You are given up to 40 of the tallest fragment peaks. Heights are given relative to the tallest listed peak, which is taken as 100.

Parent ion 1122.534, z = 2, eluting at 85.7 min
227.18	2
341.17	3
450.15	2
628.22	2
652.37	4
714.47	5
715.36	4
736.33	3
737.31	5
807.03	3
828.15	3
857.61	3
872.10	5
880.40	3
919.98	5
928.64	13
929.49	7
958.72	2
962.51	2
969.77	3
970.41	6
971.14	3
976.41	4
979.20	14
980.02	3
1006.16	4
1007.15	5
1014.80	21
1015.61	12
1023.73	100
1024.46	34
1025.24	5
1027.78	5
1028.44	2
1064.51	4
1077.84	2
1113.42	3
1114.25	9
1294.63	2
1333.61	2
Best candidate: VVPENLGLQEGTHELC(cam)YNTA
Conf.: highly likely
Modifications: carbamidomethylation on C16
Chemical formula: C96H150N26O34S
Share of listed intensity explained: 41%
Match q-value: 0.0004
Peptide ends: one end was not made by the enzyme
Residues whose order the peaks leave open: P3-L6, G7-Q9, E10-L15, C16-A20
What each peak is:
450.15 y4-H2O
628.22 y5
652.37 b6
1014.80 y18-H2O++
1023.73 y18++
1294.63 y11

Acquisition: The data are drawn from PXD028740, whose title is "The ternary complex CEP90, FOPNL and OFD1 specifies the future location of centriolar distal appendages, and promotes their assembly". Sample source (organism): Homo sapiens. Recorded for this sample: strain: HEK293 Flp-In T-REx; material: centrosome-nucleus complexes; extract: streptavidin pull-down (BioID). Proteolysis: trypsin. Peptides were fragmented with CID and the spectra were recorded on Orbitrap Fusion. Low-resolution MS/MS; allow 0.5 m/z on fragment masses.